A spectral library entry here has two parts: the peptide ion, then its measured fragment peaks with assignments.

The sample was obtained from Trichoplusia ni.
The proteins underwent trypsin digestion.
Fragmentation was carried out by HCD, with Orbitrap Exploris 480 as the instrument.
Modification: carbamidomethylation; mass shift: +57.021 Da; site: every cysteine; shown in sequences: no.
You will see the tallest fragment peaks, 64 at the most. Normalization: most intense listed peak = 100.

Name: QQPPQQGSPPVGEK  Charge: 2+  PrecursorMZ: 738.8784
128.0829 / 5
129.0670 / 5
129.1033 / 4 [y1-H2O]
130.0873 / 2 [y1-NH3]
143.0837 / 2
146.0934 / 10
147.1139 / 7 [y1]
195.0789 / 2
195.1142 / 2 [internal-PP]
199.9299 / 2
211.1204 / 5
211.8099 / 2
226.1202 / 4 [internal-QP]
239.1158 / 9 [b2-H2O]
240.0995 / 10 [b2-NH3]
257.1258 / 12 [b2]
276.1583 / 2 [y2]
323.1744 / 5 [internal-QPP]
333.1787 / 8 [y3]
354.1801 / 5 [b3]
451.2329 / 4 [b4]
480.2513 / 2 [internal-PPVGE]
498.2585 / 2
504.7632 / 2 [y10-H2O 2+]
508.2079 / 2
520.1383 / 2
529.2990 / 2 [y5]
553.7851 / 2 [y11-NH3 2+]
562.2945 / 11 [y11 2+]
595.2856 / 7 [internal-PPQQGS]
602.3128 / 4 [y12-NH3 2+]
610.8212 / 100 [y12 2+]
626.3557 / 23 [y6]
713.3889 / 3 [y7]
729.8781 / 7 [parent-H2O 2+]
770.4094 / 11 [y8]
881.4420 / 4 [y9-NH3]
888.4681 / 4
898.4669 / 6 [y9]
945.4852 / 2
1009.5015 / 4 [y10-NH3]
1012.6447 / 2
1026.5286 / 3 [y10]
1035.1787 / 2
1074.5312 / 3
1123.5791 / 13 [y11]
1202.6256 / 3 [y12-H2O]
1220.6357 / 33 [y12]
1514.8046 / 2
Estimated probability: 99%

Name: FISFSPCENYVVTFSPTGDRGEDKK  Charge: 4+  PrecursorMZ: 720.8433
120.0815 / 98 [imm. F]
129.1031 / 26 [y1-H2O]
130.0871 / 14 [y1-NH3]
133.0442 / 9 [imm. C(cam)]
136.0766 / 99 [imm. Y]
147.1137 / 20 [y1]
171.1507 / 14 [internal-VV-CO]
173.1299 / 13 [internal-IS-CO]
199.1458 / 8 [internal-VV]
201.1241 / 15 [internal-IS]
207.1139 / 29 [internal-SF-CO]
221.1293 / 24 [internal-TF-CO]
230.0971 / 9 [internal-PC-CO]
233.1660 / 99 [a2]
235.1092 / 26 [internal-SF]
249.1251 / 16 [internal-TF]
258.0921 / 16 [internal-PC]
261.1612 / 31 [b2]
275.2091 / 56 [y2]
322.1429 / 8 [internal-SFS]
330.1829 / 19 [b3-H2O]
348.1929 / 16 [b3]
387.1355 / 22 [internal-PCE]
390.2381 / 8 [y3]
477.2530 / 11 [b4-H2O]
501.1796 / 27 [internal-PCEN]
544.3141 / 12
551.7814 / 50 [y10 2+]
582.2950 / 9 [b5]
586.2941 / 16 [y11-H2O 2+]
595.2969 / 53 [y11 2+]
660.3299 / 9
664.2431 / 19 [internal-PCENY]
664.3649 / 9
668.8324 / 47 [y12 2+]
710.3538 / 11 [y13-H2O 2+]
718.2910 / 11
732.4073 / 11 [y6]
751.2739 / 9
759.8885 / 9 [y14-H2O 2+]
760.3903 / 12 [y14-H2O 2+ 13C]
767.0334 / 13 [y20 3+]
768.8911 / 100 [y14 2+]
818.4250 / 33 [y15 2+]
828.3543 / 18
899.9596 / 12 [y16 2+]
915.3847 / 17
956.4448 / 16
957.4709 / 10
985.3807 / 12
1005.5037 / 9 [y9]
1043.4814 / 15
1062.4598 / 9
1082.4641 / 22 [b9]
1102.5552 / 65 [y10]
1150.5499 / 9
1163.4952 / 16
1189.5876 / 27 [y11]
1245.5343 / 21 [b10]
1262.5768 / 17
1291.6055 / 10
1336.6604 / 13 [y12]
1437.7083 / 13 [y13]
1536.7716 / 9 [y14]
Estimated probability: 99%

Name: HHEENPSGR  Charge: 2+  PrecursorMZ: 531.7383
127.0836 / 9
129.1035 / 15
193.8659 / 10
247.1320 / 17 [a2]
258.1012 / 23 [b4-H2O 2+]
258.6769 / 9
267.1111 / 14 [b4 2+]
268.7766 / 11
275.1263 / 41 [b2]
386.1584 / 10 [b3-H2O]
416.2274 / 9 [y4]
424.0841 / 8
463.2129 / 77 [y8 2+]
514.2222 / 12
659.3189 / 44 [y6]
773.3870 / 13
788.3581 / 100 [y7]
925.4221 / 52 [y8]
Estimated probability: 99%

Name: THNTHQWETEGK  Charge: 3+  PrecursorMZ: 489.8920
129.1032 / 100 [y1-H2O]
130.0660 / 9
130.0873 / 26 [y1-NH3]
147.1141 / 19 [y1]
155.0828 / 16
159.0927 / 27 [imm. W]
166.0623 / 13
167.0936 / 24 [y3 2+]
175.1202 / 10
185.1659 / 10
186.1256 / 13 [y2-H2O]
187.1086 / 9 [y2-NH3]
195.0885 / 24
204.1354 / 66 [y2]
215.1414 / 9
222.0892 / 13
231.6152 / 14
239.1153 / 57 [b2]
240.1723 / 18
243.1356 / 8
270.1250 / 12
282.1405 / 13 [y5 2+]
304.6510 / 20
309.6432 / 9
315.1699 / 12 [y3-H2O]
316.1325 / 8 [internal-WE]
333.1794 / 13 [y3]
346.1698 / 11
353.1594 / 10 [b3]
360.1679 / 14 [b6 2+]
402.6843 / 7
430.2048 / 15 [y7-H2O 2+]
434.2267 / 26 [y4]
436.1960 / 9 [b4-H2O]
439.2101 / 10 [y7 2+]
450.5362 / 12
454.2075 / 15 [b4]
456.2133 / 12 [y11 3+]
457.2513 / 16
468.2545 / 9
477.2460 / 15
480.7457 / 18
481.2500 / 27
507.7417 / 8 [y8 2+]
516.2460 / 9
517.7296 / 9 [b8 2+]
545.2582 / 14 [y5-H2O]
559.2531 / 9 [b9-H2O 2+]
563.2712 / 37 [y5]
568.2545 / 8 [b9 2+]
573.2532 / 8 [b5-H2O]
588.2750 / 19
591.2697 / 13 [b5]
592.2708 / 25
606.7729 / 10 [y10-NH3 2+]
609.6067 / 11
615.2868 / 7 [y10 2+]
693.3194 / 48
719.3293 / 11 [b6]
749.3529 / 36 [y6]
765.3520 / 21
806.4074 / 22
860.3895 / 9 [y7-NH3]
877.4110 / 12 [y7]
Estimated probability: 99%